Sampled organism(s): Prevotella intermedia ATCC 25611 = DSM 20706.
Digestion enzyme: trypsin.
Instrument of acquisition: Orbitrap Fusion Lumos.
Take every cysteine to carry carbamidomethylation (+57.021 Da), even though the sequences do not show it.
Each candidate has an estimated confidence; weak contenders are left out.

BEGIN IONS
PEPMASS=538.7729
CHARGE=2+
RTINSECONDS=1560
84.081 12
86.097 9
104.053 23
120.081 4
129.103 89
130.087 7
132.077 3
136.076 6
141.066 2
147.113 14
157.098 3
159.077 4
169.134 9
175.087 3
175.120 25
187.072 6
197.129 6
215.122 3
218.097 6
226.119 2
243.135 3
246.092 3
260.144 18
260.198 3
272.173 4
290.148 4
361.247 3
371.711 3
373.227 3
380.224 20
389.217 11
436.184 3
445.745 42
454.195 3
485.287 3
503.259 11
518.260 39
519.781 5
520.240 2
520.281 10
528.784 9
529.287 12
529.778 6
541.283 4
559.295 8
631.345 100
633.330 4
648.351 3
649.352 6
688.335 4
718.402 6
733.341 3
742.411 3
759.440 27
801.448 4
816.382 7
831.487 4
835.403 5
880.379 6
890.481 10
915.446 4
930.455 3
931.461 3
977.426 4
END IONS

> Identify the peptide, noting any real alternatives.
ADMKLEVDR
Confidence: 0.99

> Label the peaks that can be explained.
K-NH3 immonium = 84.081, L/I immonium = 86.097, M immonium = 104.053, a2 = 159.077, y1 = 175.120, b2 = 187.072, internal-LE = 243.135, internal-MK = 260.144, y2 = 290.148, y6-NH3++ = 371.711, internal-MKL = 373.227, y6++ = 380.224, y3 = 389.217, y7++ = 445.745, y8++ = 503.259, y4 = 518.260, b5-H2O = 541.283, b5 = 559.295, y5 = 631.345, b6 = 688.335, y6-NH3 = 742.411, y6 = 759.440, y7 = 890.481

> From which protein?
TonB-dependent receptor (CUB97_04060, A0A2M8M8G2), residues 146 to 154; it is shared, with other genes numbering 13.

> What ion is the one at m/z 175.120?
The peak at m/z 175.120 comes from y1, that is, the last residue (R), charge 1+.

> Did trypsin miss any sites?
1 (after K4).

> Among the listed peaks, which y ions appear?
y1, y2, y3, y4, y5, y6, y7 and y8.